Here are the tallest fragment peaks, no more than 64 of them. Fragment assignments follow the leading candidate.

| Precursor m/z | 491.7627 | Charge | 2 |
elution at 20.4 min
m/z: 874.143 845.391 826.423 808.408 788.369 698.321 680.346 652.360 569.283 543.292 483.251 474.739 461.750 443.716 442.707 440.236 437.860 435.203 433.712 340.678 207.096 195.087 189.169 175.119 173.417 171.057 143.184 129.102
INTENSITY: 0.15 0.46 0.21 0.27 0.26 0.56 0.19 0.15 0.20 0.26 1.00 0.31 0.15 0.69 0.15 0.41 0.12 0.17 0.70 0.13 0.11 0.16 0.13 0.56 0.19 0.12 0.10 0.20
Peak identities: 483.251 precursor-NH3++ | 698.321 y5 | 175.119 y1 | 440.236 y3 | 808.408 b6 | 543.292 b4 | 569.283 y4 | 680.346 b5 | 340.678 b5++
Sequence: KREEHQR (firm)
Precursor error: +0.4 ppm
Bond coverage: 5 of 6
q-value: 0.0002
Protein: Afadin (AFDN, P55196)
Protein's organism: Homo sapiens
Observed mass: 981.511 Da
Order not fixed by the main ion series: K1-R2

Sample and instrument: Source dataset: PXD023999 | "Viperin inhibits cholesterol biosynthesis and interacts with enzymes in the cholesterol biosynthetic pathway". The origin of the sample is Homo sapiens. Conditions of this sample: strain: HEK293T; material: cells; genotype: 3x-FLAG-viperin overexpression; treatment: anti-FLAG pull-down; extract: anti-FLAG immunoprecipitation. The digestion used trypsin. Precursors were fragmented using HCD; instrument: Orbitrap Fusion.